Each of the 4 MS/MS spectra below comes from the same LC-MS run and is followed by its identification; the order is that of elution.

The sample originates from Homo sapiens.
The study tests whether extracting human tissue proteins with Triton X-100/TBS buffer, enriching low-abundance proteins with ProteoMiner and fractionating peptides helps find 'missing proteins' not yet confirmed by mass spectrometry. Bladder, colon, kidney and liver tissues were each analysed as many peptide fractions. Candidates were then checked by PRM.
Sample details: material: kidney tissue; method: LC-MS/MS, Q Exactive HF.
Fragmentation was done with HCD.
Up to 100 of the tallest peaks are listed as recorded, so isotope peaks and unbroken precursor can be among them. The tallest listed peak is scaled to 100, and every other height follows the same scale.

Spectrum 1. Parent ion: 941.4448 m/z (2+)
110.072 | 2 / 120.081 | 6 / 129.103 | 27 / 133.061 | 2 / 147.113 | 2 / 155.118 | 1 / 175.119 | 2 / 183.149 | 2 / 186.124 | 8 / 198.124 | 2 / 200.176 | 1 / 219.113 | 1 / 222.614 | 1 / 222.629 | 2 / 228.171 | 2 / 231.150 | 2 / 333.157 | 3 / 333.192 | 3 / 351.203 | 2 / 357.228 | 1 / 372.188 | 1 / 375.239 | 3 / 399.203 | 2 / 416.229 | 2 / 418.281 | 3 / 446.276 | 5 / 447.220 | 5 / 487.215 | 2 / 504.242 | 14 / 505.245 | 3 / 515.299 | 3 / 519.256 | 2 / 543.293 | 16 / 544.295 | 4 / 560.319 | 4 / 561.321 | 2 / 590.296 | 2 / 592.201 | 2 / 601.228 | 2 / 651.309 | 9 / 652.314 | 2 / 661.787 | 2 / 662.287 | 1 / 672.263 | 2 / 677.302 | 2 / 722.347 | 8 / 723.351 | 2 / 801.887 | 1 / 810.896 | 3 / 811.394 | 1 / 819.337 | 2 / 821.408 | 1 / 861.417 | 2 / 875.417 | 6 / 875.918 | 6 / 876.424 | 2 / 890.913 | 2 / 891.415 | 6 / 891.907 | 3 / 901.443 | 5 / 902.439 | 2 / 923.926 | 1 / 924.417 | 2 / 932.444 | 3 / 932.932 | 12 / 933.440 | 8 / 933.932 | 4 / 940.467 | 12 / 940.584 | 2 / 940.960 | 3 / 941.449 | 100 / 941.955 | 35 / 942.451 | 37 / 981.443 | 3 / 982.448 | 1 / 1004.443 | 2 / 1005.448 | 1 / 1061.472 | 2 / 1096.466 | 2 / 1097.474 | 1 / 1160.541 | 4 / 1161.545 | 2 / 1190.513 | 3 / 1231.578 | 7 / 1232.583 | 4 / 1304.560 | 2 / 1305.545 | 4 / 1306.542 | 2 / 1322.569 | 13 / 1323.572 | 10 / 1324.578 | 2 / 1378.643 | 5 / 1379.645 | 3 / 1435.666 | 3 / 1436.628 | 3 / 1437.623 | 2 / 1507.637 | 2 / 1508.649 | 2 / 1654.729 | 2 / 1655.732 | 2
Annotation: 120.081 -> imm(F), 133.061 -> y1, 186.124 -> internal-GK, 200.176 -> a2, 219.113 -> internal-FA, 228.171 -> b2, 333.157 -> internal-FAN, 333.192 -> internal-FGK, 357.228 -> b3-H2O, 372.188 -> internal-GKGE, 375.239 -> b3, 418.281 -> a4, 446.276 -> b4, 447.220 -> y4, 487.215 -> y5-NH3, 504.242 -> y5, 505.245 -> y5 isotope, 543.293 -> b5-NH3, 544.295 -> b5-NH3 isotope, 560.319 -> b5, 561.321 -> b5 isotope, 601.228 -> internal-PEDC[Carbamidomethyl]V, 651.309 -> y6, 652.314 -> y6 isotope, 661.787 -> y12^2+, 662.287 -> y12^2+ isotope, 672.263 -> internal-PEDC[Carbamidomethyl]VA, 722.347 -> y7, 723.351 -> y7 isotope, 801.887 -> b15-H2O^2+, 810.896 -> b15^2+, 811.394 -> b15^2+ isotope, 821.408 -> y8, 875.417 -> b16^2+, 875.918 -> b16^2+ isotope, 876.424 -> b16^2+ 2nd isotope, 901.443 -> b8, 902.439 -> b8 isotope, 932.444 -> p-H2O^2+, 932.932 -> p-NH3^2+, 933.440 -> p-NH3^2+ isotope, 941.449 -> p^2+, 941.955 -> p^2+ isotope, 942.451 -> p^2+ 2nd isotope, 981.443 -> y9, 982.448 -> y9 isotope, 1061.472 -> b9, 1096.466 -> y10, 1097.474 -> y10 isotope, 1160.541 -> b10, 1161.545 -> b10 isotope, 1231.578 -> b11, 1232.583 -> b11 isotope, 1304.560 -> y12-H2O, 1305.545 -> y12-NH3, 1306.542 -> y12-NH3 isotope, 1322.569 -> y12, 1323.572 -> y12 isotope, 1324.578 -> y12 2nd isotope, 1378.643 -> b12, 1379.645 -> b12 isotope, 1435.666 -> b13, 1507.637 -> y14, 1508.649 -> y14 isotope, 1654.729 -> y15, 1655.732 -> y15 isotope
Call: KVFANPEDC[Carbamidomethyl]VAFGKGEN, confident
Elemental formula: C82H124N22O27S
Theoretical neutral mass: 1880.8727 Da
Taxon: Homo sapiens
Precursor neutral mass: 1880.875 Da
Order not shown by the fragments: K1-V2, P6-E7, K14-G15

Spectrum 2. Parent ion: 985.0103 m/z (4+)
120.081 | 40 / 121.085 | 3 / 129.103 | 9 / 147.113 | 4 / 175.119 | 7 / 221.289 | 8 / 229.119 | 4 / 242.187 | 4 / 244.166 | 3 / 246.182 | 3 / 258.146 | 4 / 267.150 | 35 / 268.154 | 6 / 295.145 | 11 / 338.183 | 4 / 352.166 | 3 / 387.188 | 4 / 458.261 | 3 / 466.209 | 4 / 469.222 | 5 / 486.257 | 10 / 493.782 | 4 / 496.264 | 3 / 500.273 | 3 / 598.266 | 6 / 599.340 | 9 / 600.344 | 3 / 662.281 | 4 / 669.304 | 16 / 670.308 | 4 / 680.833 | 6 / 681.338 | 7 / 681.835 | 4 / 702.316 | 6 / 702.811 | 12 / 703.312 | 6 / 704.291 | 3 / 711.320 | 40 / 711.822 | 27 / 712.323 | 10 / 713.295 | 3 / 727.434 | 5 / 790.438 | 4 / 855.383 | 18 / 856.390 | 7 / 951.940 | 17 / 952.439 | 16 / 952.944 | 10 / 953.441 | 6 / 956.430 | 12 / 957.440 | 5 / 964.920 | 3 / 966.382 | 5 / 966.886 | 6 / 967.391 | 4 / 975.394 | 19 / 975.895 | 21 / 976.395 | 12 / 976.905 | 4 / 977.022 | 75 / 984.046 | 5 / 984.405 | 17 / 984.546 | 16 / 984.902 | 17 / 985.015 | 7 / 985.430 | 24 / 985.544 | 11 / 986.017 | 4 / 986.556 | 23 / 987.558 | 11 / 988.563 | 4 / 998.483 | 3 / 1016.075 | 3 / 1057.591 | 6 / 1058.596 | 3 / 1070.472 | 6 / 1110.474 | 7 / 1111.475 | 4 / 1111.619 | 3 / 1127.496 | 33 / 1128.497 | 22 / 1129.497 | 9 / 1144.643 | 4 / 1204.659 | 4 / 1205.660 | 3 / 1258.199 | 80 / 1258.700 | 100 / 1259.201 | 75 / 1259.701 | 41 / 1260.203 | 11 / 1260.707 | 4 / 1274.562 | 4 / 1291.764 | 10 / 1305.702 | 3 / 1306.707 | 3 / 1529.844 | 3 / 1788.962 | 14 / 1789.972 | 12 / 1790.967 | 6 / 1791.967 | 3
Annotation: 120.081 -> imm(F), 121.085 -> imm(F) isotope, 175.119 -> y1, 338.183 -> y2, 352.166 -> internal-FFG, 466.209 -> internal-FFGN, 469.222 -> y3, 598.266 -> y4, 669.304 -> y5, 670.308 -> y5 isotope, 702.316 -> y11-H2O^2+, 702.811 -> y11-NH3^2+, 703.312 -> y11-NH3^2+ isotope, 711.320 -> y11^2+, 711.822 -> y11^2+ isotope, 712.323 -> y11^2+ 2nd isotope, 855.383 -> y6, 856.390 -> y6 isotope, 956.430 -> y7, 957.440 -> y7 isotope, 1070.472 -> y8, 1110.474 -> y9-NH3, 1111.475 -> y9-NH3 isotope, 1127.496 -> y9, 1128.497 -> y9 isotope, 1129.497 -> y9 2nd isotope, 1274.562 -> y10
Call: [Acetyl]-LAGGLLTGKYKYEDKNGKQPVGRFFGNTWAEMYR, probable
Elemental formula: C180H270N48O50S
Theoretical neutral mass: 3935.9781 Da
Taxon: Homo sapiens
Precursor neutral mass: 3936.012 Da
Order not shown by the fragments: L1-R23

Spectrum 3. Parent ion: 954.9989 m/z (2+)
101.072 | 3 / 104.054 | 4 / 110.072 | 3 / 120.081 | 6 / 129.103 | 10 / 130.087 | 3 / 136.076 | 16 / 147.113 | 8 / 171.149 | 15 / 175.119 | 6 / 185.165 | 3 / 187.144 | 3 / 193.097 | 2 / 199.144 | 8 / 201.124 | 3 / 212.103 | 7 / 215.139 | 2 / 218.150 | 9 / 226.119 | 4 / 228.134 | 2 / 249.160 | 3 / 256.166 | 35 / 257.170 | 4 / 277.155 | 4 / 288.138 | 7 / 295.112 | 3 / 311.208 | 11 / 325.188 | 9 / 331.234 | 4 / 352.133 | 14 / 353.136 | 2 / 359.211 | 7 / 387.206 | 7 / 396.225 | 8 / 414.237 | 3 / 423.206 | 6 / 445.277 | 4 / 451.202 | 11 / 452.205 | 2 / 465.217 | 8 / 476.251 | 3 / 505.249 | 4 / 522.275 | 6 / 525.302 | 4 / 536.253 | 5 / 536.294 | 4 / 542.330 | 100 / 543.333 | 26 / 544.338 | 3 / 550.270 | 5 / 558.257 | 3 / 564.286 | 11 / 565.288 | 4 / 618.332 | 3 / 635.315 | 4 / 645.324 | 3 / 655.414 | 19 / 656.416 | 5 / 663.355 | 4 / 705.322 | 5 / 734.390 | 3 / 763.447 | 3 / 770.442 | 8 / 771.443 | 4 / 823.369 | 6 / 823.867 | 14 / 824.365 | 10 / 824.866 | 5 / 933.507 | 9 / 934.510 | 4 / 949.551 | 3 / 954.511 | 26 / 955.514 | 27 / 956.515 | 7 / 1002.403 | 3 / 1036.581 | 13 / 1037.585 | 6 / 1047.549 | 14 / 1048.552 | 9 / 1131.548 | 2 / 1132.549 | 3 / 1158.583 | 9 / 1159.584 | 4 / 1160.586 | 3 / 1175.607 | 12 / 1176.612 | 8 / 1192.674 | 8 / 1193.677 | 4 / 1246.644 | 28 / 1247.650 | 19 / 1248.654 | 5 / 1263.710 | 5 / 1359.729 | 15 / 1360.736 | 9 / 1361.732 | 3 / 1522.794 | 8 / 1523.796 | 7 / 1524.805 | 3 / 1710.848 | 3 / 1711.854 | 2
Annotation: 101.072 -> imm(Q), 104.054 -> imm(M), 129.103 -> y1-H2O, 130.087 -> y1-NH3, 136.076 -> imm(Y), 147.113 -> y1, 171.149 -> a2, 199.144 -> b2, 201.124 -> y2-NH3, 212.103 -> internal-PN, 218.150 -> y2, 228.134 -> internal-NL, 249.160 -> internal-YL-CO, 256.166 -> b3, 257.170 -> b3 isotope, 277.155 -> internal-YL, 288.138 -> internal-VGM, 295.112 -> internal-MY, 325.188 -> internal-IPN, 331.234 -> y3, 352.133 -> internal-GMY, 353.136 -> internal-GMY isotope, 359.211 -> a4, 387.206 -> b4, 396.225 -> internal-PNLA, 445.277 -> y4, 451.202 -> internal-VGMY, 452.205 -> internal-VGMY isotope, 465.217 -> internal-GMYL, 476.251 -> internal-YLAQ, 522.275 -> a5, 525.302 -> y5-NH3, 542.330 -> y5, 543.333 -> y5 isotope, 544.338 -> y5 2nd isotope, 550.270 -> b5, 655.414 -> y6, 656.416 -> y6 isotope, 663.355 -> b6, 734.390 -> b7, 770.442 -> y7, 771.443 -> y7 isotope, 933.507 -> y8, 934.510 -> y8 isotope, 1047.549 -> y9, 1048.552 -> y9 isotope, 1158.583 -> y10-NH3, 1159.584 -> y10-NH3 isotope, 1160.586 -> y10-NH3 2nd isotope, 1175.607 -> y10, 1176.612 -> y10 isotope, 1246.644 -> y11, 1247.650 -> y11 isotope, 1248.654 -> y11 2nd isotope, 1359.729 -> y12, 1360.736 -> y12 isotope, 1361.732 -> y12 2nd isotope, 1522.794 -> y13, 1523.796 -> y13 isotope, 1524.805 -> y13 2nd isotope, 1710.848 -> y15, 1711.854 -> y15 isotope
Call: VVGMYLAQNYDIPNLAK, confident
Elemental formula: C87H137N21O25S
Theoretical neutral mass: 1907.9815 Da
Taxon: Homo sapiens
Precursor neutral mass: 1907.983 Da
Order not shown by the fragments: none

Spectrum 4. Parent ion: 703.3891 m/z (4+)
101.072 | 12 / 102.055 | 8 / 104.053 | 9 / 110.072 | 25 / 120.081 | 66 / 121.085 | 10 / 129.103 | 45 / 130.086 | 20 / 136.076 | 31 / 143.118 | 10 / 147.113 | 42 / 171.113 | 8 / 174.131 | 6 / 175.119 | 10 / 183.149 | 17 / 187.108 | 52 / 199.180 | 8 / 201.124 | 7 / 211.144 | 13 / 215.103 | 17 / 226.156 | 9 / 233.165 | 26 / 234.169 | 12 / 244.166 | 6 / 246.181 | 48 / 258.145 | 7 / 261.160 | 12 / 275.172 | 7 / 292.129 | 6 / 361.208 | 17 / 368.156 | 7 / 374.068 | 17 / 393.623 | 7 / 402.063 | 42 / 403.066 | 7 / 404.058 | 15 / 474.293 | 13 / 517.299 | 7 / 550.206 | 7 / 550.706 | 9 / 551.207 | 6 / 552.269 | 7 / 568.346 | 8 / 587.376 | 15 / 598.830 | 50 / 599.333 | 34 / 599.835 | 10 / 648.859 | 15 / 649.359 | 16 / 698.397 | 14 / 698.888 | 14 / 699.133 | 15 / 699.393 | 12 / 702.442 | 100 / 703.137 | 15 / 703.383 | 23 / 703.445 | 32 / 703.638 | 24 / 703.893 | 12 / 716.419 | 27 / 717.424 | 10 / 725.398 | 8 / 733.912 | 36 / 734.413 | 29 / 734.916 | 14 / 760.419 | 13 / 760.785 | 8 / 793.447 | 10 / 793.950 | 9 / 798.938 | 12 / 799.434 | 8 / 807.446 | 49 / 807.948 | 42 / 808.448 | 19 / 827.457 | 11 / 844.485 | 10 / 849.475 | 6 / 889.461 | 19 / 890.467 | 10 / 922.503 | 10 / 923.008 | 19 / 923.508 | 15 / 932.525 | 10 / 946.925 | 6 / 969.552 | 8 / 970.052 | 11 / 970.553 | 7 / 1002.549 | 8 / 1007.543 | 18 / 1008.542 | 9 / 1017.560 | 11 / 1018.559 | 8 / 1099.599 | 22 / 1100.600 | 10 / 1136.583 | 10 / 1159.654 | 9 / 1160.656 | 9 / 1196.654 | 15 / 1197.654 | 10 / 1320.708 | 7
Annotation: 101.072 -> imm(Q), 102.055 -> imm(E), 110.072 -> imm(H), 120.081 -> imm(F), 121.085 -> imm(F) isotope, 129.103 -> y1-H2O, 130.086 -> y1-NH3, 147.113 -> y1, 226.156 -> b2, 258.145 -> y2-NH3, 275.172 -> y2, 517.299 -> y4, 552.269 -> internal-PPLED, 598.830 -> y10^2+, 599.333 -> y10^2+ isotope, 599.835 -> y10^2+ 2nd isotope, 648.859 -> b11^2+, 649.359 -> b11^2+ isotope, 698.397 -> b12^2+, 698.888 -> p-NH3^4+, 699.133 -> p-NH3^4+ isotope, 703.137 -> p^4+, 703.383 -> p^4+ isotope, 703.638 -> p^4+ 2nd isotope, 703.893 -> p^4+ 3rd isotope, 725.398 -> b13-NH3^2+, 733.912 -> b13^2+, 734.413 -> b13^2+ isotope, 734.916 -> b13^2+ 2nd isotope, 760.419 -> y6, 798.938 -> b14-NH3^2+, 799.434 -> b14-NH3^2+ isotope, 807.446 -> b14^2+, 807.948 -> b14^2+ isotope, 808.448 -> b14^2+ 2nd isotope, 889.461 -> y7, 890.467 -> y7 isotope, 932.525 -> b8, 1002.549 -> y8, 1099.599 -> y9, 1100.600 -> y9 isotope, 1159.654 -> b10, 1160.656 -> b10 isotope, 1196.654 -> y10, 1197.654 -> y10 isotope
Call: KPLFFDLALNHVAFPPLEDKLEQK at M+1, probable
Elemental formula: C134H205N31O35
Theoretical neutral mass: 2808.5214 Da
Taxon: Homo sapiens
Precursor neutral mass: 2809.527 Da (M+1 peak)
Order not shown by the fragments: K1-P2, L3-A8, L9-N10, D19-K20, L21-E22